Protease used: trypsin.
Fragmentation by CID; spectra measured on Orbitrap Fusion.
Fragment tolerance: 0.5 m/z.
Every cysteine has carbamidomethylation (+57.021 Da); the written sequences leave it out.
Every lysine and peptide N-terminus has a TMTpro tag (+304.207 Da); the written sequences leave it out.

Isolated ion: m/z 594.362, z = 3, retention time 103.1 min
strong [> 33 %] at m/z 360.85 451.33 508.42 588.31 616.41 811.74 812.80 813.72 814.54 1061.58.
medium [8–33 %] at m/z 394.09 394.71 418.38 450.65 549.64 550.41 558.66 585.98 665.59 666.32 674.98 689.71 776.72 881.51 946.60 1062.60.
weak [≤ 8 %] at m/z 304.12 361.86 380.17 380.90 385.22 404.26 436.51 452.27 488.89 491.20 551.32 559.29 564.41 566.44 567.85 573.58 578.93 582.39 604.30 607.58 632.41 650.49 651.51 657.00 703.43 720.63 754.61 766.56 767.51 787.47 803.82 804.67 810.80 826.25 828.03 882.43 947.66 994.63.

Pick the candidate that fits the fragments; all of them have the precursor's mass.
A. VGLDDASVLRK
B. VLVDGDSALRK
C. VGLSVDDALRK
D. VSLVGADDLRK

Answer: D
Matched b and y ions stand at 12 for A, 11 for B, 10 for C and 14 for D.

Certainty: 99%
Fragment ions: {"b5 2+": 380.90, "b1": 404.26, "y4 2+": 418.38, "y1": 451.33, "y1 iso1": 452.27, "b2": 491.20, "b3": 604.30, "y2": 607.58, "b10 2+": 666.32, "y10 2+": 689.71, "b4": 703.43, "y3": 720.63, "b7": 946.60, "b7 iso1": 947.66, "b8": 1061.58, "b8 iso1": 1062.60}